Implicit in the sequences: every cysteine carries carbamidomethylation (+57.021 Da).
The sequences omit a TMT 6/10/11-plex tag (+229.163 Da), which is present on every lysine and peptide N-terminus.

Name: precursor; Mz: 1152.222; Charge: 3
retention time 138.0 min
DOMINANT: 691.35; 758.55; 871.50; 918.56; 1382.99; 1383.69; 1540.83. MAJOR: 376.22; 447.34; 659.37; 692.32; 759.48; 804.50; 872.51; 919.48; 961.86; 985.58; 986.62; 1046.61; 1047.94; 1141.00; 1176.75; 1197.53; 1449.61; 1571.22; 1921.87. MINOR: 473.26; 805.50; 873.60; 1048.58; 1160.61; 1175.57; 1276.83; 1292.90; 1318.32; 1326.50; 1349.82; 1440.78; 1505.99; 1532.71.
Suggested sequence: TAAWVLNN[+0.9840]GQYEEDVEETEQNLDEAK
Chance of being right: 0.60
Also possible: TAAWVLN[+0.9840]NGQYEEDVEETEQNLDEAK (0.15); TAAWVLNNGQ[+0.9840]YEEDVEETEQNLDEAK (0.05)
The doubt is over which residue is modified.
Measured neutral mass: 3453.644 Da
Peak labels, taking the likeliest candidate:
376.22  y1
447.34  y2
691.35  y4
804.50  y5
918.56  y6
1046.61  y7
1175.57  y8
1276.83  y9
1292.90  y20++
473.26  b3
659.37  b4
758.55  b5
871.50  b6
985.58  b7
1326.50  b21++
1382.99  b22++
692.32  y4 13C
759.48  b5 13C
872.51  b6 13C
919.48  y6 13C

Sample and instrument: The specimen is from Homo sapiens. For digestion, trypsin was used. Run on Orbitrap Fusion, fragmented with CID. Fragments were measured at unit resolution, so match them within 0.5 m/z.